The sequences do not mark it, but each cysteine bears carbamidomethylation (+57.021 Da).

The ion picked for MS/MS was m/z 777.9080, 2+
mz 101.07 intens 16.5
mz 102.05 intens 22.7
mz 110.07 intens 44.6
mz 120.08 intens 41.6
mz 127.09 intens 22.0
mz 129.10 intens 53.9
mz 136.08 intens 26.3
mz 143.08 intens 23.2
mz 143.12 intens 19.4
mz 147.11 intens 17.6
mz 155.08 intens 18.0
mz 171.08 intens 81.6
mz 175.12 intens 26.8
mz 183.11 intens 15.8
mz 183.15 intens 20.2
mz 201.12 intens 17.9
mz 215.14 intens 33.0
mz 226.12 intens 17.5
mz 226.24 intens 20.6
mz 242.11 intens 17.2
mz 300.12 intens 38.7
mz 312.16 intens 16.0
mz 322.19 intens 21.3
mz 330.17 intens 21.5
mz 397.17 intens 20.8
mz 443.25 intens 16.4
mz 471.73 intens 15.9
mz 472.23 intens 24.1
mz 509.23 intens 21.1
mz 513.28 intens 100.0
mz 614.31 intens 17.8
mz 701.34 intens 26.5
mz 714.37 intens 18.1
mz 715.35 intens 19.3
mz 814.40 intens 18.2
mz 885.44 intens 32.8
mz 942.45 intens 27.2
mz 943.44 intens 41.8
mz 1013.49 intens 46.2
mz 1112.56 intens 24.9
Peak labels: 175.12 [y1 +R] | 513.28 [y5] | 715.35 [y7 +SD] | 814.40 [y8 +V] | 885.44 [y9 +A] | 1013.49 [y10 +Q] | 1112.56 [y11 +V] | 201.12 [b2 +LS] | 330.17 [b3 +E] | 443.25 [b4 +L] | 183.11 [b2-H2O] | 312.16 [b3-H2O] | 242.11 [PGS internal] | 300.12 [SDP internal] | 101.07 [immonium Q] | 102.05 [immonium E]
Rank 1: LSELVQAVSDPGSPR
Probability: 99%
PTMs: none | Formula: C66H111N19O24 | Theoretical neutral mass: 1553.8049 Da | Matched intensity: 40% | Bonds covered: 9 of 14

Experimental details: Proteins were cut into peptides with trypsin. The spectra were recorded on Orbitrap Exploris 480.